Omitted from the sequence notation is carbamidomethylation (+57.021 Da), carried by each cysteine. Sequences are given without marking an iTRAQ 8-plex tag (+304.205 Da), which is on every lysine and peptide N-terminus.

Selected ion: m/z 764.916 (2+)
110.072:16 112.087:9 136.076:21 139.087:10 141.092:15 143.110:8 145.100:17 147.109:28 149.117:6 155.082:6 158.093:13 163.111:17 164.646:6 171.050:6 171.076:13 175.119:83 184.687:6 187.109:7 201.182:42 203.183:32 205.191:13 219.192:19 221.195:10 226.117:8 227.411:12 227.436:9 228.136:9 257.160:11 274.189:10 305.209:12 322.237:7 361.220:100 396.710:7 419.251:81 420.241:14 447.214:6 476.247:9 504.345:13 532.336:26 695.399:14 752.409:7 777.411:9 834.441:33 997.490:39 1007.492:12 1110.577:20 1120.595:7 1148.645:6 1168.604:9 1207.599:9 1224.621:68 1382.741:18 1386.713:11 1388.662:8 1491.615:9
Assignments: 112.087 imm. R-NH3, 136.076 imm. Y, 158.093 y1-NH3, 175.119 y1, 187.109 int SV, 257.160 y2-NH3, 274.189 y2, 361.220 y3, 419.251 b1, 476.247 y4, 504.345 a2, 532.336 b2, 695.399 b3, 777.411 y7, 834.441 y8, 997.490 y9, 1110.577 y10, 1168.604 b8
Rank 1: NLYGTSIDSVR (99%)
Modifications: only the fixed ones
Elemental formula: C59[13C]7H109N18[15N]O22
Intensity explained: 50%
Backbone bonds with an ion: 8 of 10
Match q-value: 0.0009
Organism: Capra hircus

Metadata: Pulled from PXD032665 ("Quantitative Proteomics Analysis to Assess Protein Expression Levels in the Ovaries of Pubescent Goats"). The sample comes from Capra hircus. Experimental condition: strain: Anhui white goat; material: ovary; itraq mix: prepubertal and pubertal ovaries. Protein cleavage by trypsin. The experiment used Q Exactive HF as its mass spectrometer.